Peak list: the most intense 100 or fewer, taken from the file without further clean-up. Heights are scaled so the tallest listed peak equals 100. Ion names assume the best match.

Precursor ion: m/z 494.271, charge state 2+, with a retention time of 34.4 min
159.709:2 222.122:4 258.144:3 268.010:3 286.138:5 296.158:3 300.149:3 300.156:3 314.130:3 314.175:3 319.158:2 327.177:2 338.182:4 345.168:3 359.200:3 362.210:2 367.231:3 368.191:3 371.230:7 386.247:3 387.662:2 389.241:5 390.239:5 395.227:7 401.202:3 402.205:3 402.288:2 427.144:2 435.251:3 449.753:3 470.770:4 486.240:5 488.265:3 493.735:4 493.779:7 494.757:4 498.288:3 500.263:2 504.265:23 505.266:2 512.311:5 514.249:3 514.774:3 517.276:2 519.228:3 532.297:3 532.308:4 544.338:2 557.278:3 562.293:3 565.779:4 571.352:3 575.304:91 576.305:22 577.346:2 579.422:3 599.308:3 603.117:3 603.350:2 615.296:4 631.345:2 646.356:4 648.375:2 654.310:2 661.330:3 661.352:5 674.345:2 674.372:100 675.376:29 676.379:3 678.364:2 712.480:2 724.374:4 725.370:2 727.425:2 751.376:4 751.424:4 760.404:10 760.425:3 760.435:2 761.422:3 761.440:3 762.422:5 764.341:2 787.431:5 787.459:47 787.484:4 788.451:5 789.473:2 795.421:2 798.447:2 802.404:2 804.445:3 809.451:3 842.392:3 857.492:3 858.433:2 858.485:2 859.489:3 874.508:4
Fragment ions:
mz,ion
389.24,y3
504.27,y4
575.30,y5
674.37,y6
787.46,y7
314.18,b3
599.31,b6
258.14,y2-H2O
371.23,y3-H2O
296.16,b3-H2O
395.23,b4-H2O
300.16,ADL internal
505.27,y4 M+1
576.31,y5 M+1
675.38,y6 M+1
676.38,y6 M+2
Top hit: EAIVADLEK
Estimated confidence: 99%
Alternatives: -
PTMs: none | Protein: Valine--tRNA ligase (NEF87_001829, A0ABY6HSJ9) | Protein positions: 348-356 | Protein's organism: Candidatus Lokiarchaeum | Precursor neutral mass: 986.527 Da | Residues whose order the peaks leave open: E1-A2, L7-K9

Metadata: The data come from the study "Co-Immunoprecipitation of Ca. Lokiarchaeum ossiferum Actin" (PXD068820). Species sampled: Candidatus Lokiarchaeum ossiferum. The sample: material: formaldehyde-crosslinked cell lysate; treatment: anti-Lokiactin antibody pull-down; extract: immunoprecipitation, on-bead digest. The proteins underwent trypsin digestion. The mass spectrometer used for acquisition was timsTOF HT.